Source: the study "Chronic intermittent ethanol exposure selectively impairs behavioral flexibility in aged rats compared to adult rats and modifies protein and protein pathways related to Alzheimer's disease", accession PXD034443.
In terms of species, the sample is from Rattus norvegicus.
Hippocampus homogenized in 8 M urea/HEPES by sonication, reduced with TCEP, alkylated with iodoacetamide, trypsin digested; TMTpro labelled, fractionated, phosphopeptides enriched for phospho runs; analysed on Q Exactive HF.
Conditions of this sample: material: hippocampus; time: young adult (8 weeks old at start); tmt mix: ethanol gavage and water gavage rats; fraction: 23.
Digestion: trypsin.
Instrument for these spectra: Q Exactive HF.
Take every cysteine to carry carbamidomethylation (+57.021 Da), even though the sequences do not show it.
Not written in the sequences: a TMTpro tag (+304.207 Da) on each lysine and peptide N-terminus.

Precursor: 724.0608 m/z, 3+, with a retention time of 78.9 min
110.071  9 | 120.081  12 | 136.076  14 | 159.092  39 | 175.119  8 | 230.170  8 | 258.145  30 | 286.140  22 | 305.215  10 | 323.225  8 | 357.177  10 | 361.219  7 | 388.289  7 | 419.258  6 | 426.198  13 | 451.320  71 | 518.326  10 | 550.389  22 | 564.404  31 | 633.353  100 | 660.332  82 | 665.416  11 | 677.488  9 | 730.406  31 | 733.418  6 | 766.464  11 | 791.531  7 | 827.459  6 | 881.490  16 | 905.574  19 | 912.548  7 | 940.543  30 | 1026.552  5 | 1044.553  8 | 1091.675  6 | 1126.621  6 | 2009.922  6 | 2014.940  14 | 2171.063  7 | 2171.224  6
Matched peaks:
451.320: y1
550.389: y2
665.416: y3
766.464: y4
881.490: y5
1044.553: y6
419.258: b1
518.326: b2
633.353: b3
730.406: b4
827.459: b5
940.543: b6
1126.621: b7
1026.552: y6-H2O
912.548: a6
136.076: imm Y
159.092: imm W
305.215: tag ion
Candidate peptides:
  NVDPPIWYDTDVK	very high, 99%
PTMs: only the fixed ones; Calculated mass: 2169.1603 Da; Mass error: +0.1 ppm; Backbone bonds with an ion: 12 of 12; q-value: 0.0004; Taxon: Rattus norvegicus; Residues the ladder does not order: none